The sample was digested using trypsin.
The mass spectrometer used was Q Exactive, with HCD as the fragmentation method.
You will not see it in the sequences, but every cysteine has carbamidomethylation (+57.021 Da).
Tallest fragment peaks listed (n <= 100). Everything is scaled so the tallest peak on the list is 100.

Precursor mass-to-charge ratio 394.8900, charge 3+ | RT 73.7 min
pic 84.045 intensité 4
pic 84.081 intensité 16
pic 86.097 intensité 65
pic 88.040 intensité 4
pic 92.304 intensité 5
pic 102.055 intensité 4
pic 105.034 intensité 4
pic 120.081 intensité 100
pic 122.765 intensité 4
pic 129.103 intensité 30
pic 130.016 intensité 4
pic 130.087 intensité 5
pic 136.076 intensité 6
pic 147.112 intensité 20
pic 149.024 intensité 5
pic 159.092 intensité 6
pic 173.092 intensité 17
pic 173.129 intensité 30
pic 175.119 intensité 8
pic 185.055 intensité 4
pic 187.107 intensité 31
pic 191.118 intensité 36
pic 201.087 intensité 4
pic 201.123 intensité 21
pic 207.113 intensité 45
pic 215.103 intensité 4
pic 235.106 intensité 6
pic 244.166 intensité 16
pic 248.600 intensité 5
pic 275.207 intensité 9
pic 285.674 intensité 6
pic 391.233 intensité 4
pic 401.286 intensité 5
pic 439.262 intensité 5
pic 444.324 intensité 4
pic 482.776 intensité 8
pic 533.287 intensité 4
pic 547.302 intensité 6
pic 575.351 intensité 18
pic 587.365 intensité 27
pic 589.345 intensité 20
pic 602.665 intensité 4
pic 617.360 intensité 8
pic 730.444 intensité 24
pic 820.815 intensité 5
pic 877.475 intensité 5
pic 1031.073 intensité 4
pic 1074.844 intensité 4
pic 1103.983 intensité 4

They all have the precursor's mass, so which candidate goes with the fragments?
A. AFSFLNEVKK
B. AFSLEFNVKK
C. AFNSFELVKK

AFSFLNEVKK, candidate A. The number of matched b and y ions is 6 for A, 4 for B and 3 for C.

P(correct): 99%
Ion assignments:
immonium E-H2O	84.045
immonium K-NH3	84.081
immonium L/I	86.097
immonium E	102.055
immonium F	120.081
y1-H2O	129.103
y1-NH3	130.087
y1	147.112
a2	191.118
internal FS-CO	207.113
internal FS	235.106
y2	275.207
y7 2+	439.262
y8 2+	482.776
y9-H2O 2+	547.302
y5	617.360
y6	730.444